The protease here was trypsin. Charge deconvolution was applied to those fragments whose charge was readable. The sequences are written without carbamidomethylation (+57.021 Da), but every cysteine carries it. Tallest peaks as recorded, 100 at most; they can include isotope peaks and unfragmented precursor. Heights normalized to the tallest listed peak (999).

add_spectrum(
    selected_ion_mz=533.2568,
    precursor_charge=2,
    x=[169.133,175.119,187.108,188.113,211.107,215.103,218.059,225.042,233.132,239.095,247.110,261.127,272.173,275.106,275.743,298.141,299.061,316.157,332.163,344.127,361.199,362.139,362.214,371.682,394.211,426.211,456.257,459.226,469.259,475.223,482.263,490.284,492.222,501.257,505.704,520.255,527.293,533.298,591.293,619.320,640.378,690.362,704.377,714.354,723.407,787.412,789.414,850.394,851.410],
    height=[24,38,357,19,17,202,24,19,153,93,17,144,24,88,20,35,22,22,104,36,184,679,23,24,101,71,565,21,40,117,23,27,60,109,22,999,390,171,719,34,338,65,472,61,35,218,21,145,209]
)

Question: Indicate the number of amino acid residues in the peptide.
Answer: A total of 9 residues.

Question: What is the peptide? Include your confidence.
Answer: DVM[Oxidation]LAPTM[Oxidation]R, probability 0.99

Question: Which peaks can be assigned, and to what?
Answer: 520.255 (y4); 591.293 (y5); 362.139 (b3); 456.257 (y4-64); 704.377 (y6); 527.293 (y5-64); 187.108 (a2); 640.378 (y6-64); 787.412 (y7-64); 851.410 (y7); 215.103 (b2); 233.132 (internal-M[Oxidation]L-28); 261.127 (internal-M[Oxidation]L); 475.223 (b4); 501.257 (prec-64^2); 332.163 (internal-M[Oxidation]LA); 394.211 (y7-64^2); 426.211 (y7^2); 175.119 (y1); 344.127 (b3-18); 298.141 (b3-64); 482.263 (b5-64); 188.113 (a2 isotope); 247.110 (internal-VM[Oxidation])

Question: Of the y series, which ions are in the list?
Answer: y1, y4, y5, y6 and y7.

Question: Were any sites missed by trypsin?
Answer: Missed cleavages: none.

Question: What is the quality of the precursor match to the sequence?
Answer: The expected m/z is 533.2570, making the error -0.4 ppm.

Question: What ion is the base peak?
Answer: m/z 520.255 represents y4, namely the last 4 residues (PTMR), charge 1+.